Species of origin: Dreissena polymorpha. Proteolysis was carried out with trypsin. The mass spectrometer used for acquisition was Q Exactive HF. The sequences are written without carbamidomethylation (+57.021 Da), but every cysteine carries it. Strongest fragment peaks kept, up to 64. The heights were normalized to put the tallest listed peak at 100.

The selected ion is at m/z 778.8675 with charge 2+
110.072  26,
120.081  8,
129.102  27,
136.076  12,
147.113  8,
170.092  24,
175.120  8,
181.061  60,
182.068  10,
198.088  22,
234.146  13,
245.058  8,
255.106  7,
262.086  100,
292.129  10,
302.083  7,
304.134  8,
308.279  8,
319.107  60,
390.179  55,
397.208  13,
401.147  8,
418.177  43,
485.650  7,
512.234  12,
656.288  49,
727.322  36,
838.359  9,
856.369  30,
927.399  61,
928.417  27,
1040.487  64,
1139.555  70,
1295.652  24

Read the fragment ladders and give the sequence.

The precursor appears at m/z 778.8675 with charge 2+; its neutral mass is 1555.720 Da.

The y ions, taken from the C-terminus, build up from water plus a proton (19.018):
y1 147.113: +128.095 = K
y2 234.146: +87.033 = S
y3 397.208: +163.062 = Y
y4 512.234: +115.026 = D
y6 656.288: +144.054 = tentatively G + S, order unknown
y7 727.322: +71.034 = A
y8 856.369: +129.047 = E
y9 927.399: +71.030 = A
y10 1040.487: +113.088 = L/I
y11 1139.555: +99.068 = V
y? 1295.652: +156.097 = tentatively R, or G + V, order unknown
What is left from the last y ion to MH+: 261.08 = tentatively C(+57.02) + T, or M(+15.99) + N, order unknown

The b ladder begins at 1.007 (a proton) and is read from the N-terminus:
b2 262.086: +261.079 = tentatively C(+57.02) + T, or M(+15.99) + N, order unknown
b3 319.107: +57.021 = G
b4 418.177: +99.070 = V

Partial sequence: <261.079>GVVLAEA<144.054>DYSK. Any L could be I.

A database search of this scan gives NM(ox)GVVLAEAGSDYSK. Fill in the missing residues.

Gap 261.079 -> NM(ox) (261.078)
Gap 144.054 -> GS (144.053)
Total: 1555.719 Da calculated, 1555.720 Da from the precursor.

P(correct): 99%
What each peak is: b2 = 262.086; y11 = 1139.555; y10 = 1040.487; y9 = 927.399; b3 = 319.107; a4 = 390.179; y6 = 656.288; b4 = 418.177; y7 = 727.322; y8 = 856.369; y1-H2O = 129.102; y13 = 1295.652; b2-CH4SO = 198.088; y2 = 234.146; y3 = 397.208; immonium Y = 136.076; y4 = 512.234; y8-H2O = 838.359; b4-NH3 = 401.147; y1 = 147.113; b2-NH3 = 245.058; internal M(ox)GV = 304.134; b3-NH3 = 302.083